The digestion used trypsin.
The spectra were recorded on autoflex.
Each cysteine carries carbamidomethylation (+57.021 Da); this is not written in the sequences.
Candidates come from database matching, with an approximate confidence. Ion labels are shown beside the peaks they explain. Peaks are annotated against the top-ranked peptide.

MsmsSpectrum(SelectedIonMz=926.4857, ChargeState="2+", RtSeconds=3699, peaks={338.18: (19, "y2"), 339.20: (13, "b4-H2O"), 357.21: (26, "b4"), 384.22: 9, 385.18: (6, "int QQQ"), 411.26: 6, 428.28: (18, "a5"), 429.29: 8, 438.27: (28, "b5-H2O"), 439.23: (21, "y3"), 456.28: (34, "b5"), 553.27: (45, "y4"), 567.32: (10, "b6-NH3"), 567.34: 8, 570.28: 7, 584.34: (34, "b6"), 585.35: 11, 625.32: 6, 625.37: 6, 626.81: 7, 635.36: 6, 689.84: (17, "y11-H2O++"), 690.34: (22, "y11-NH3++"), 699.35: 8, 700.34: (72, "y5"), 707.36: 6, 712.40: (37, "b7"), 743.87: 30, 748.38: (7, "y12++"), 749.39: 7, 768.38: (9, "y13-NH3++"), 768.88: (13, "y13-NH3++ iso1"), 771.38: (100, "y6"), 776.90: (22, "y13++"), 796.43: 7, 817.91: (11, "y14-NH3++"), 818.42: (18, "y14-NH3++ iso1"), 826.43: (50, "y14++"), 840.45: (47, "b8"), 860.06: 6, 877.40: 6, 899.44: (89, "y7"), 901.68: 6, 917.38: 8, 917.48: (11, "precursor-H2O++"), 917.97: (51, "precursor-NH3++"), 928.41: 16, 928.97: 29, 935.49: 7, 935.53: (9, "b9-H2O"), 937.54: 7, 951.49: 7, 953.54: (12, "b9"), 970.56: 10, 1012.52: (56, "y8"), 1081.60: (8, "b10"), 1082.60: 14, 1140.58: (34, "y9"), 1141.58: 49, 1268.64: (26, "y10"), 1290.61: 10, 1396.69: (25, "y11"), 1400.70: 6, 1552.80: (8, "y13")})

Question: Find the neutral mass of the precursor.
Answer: Using (m/z − 1.00728) × 2, the mass is 1850.957 Da.

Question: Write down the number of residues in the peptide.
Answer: 16 residues.

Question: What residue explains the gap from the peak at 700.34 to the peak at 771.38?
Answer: Gap of 71.04 observed, consistent with residue mass 71.04 for alanine (A).

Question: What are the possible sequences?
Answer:
* SLVGVQQQLQAFNTYR [99%]